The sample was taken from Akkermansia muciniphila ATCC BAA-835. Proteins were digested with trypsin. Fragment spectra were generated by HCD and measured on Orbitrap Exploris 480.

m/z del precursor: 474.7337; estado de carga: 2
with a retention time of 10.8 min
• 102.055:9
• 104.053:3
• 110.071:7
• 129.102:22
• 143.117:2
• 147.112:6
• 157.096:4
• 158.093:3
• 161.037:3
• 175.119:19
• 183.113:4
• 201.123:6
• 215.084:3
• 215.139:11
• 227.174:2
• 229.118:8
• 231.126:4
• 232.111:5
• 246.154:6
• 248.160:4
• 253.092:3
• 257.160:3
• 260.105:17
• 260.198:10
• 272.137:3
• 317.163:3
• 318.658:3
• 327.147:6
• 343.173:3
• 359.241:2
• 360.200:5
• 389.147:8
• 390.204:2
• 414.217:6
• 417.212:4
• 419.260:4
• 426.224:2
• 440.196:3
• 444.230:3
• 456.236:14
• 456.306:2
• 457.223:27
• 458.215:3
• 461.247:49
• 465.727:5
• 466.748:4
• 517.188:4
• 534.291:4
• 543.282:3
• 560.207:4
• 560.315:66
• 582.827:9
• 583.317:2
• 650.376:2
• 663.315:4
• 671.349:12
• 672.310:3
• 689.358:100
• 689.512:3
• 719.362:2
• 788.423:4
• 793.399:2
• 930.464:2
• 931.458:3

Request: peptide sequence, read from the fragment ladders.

Precursor at m/z 474.7337 and 2+, hence neutral mass 947.453 Da.

y ions: C-terminus first, starting mass water plus a proton (19.018):
y1 175.119: +156.101 = R
y2 246.154: +71.035 = A
y3 360.200: +114.046 = N
y4 461.247: +101.047 = T
y5 560.315: +99.068 = V
y6 689.358: +129.043 = E
y7 788.423: +99.065 = V
From: last y ion; to: whole peptide (MH+); difference: 160.04 = possibly C + G

The b series is read from the N-terminus and starts from a proton (1.007):
b2 161.037: +160.030 = possibly C + G
b3 260.105: +99.068 = V
b4 389.147: +129.042 = E

What the steps support is {160.030}VEVTNAR; they leave the rest open.

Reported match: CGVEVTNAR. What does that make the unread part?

160.030 = CG (calculated 160.031)
Total: 947.449 Da calculated, 947.453 Da from the precursor.

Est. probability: 99%
Assigned peaks: y1 = 175.119, y2 = 246.154, y3 = 360.200, y4 = 461.247, y4 2+ = 231.126, y5 = 560.315, y6 = 689.358, y7 = 788.423, b2 = 161.037, b3 = 260.105, b4 = 389.147, y1-NH3 = 158.093, y3-NH3 = 343.173, y5-NH3 = 543.282, y6-H2O = 671.349, y8-H2O 2+ = 414.217, a3 = 232.111, p-H2O 2+ = 465.727, internal-GV-CO = 129.102, internal-GV = 157.096, internal-VT-H2O = 183.113, internal-VT = 201.123, internal-VE = 229.118, imm. E = 102.055